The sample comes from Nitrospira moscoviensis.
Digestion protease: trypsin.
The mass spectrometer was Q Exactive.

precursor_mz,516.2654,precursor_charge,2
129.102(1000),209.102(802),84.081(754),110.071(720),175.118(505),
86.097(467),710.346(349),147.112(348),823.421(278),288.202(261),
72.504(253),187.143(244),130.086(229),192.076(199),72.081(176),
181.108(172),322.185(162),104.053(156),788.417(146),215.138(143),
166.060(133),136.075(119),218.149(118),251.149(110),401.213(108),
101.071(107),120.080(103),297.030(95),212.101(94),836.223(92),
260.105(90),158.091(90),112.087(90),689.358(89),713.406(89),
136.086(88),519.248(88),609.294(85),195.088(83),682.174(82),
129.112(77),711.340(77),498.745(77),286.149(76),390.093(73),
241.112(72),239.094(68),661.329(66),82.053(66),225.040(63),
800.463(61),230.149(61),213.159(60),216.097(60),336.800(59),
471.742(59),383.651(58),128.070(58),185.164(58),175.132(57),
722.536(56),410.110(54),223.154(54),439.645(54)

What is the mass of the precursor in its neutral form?
It is 1030.516 Da, since (m/z − 1.00728) × 2 gives that value.

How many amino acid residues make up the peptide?
The peptide has 9 residues.

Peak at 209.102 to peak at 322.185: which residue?
The peaks are 113.083 apart, matching leucine or isoleucine (L/I) with residue mass 113.084.

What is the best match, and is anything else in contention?
AHLTASFER
Assignment confidence: 98%
Alternative assignments: n/a

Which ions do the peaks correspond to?
175.118 -> y1 +R | 609.294 -> y5 | 710.346 -> y6 +T | 823.421 -> y7 +L | 209.102 -> b2 +AH | 322.185 -> b3 +L | 158.091 -> y1-NH3 | 286.149 -> y2-H2O | 471.742 -> y8-H2O(2+) | 181.108 -> a2 | 86.097 -> immonium L/I | 110.071 -> immonium H | 112.087 -> immonium R-NH3 | 120.080 -> immonium F | 129.112 -> immonium R

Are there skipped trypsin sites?
Missed sites: 0.

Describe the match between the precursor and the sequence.
Theory gives m/z 516.2671; the error is then -3.2 ppm.

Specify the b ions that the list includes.
b2 and b3.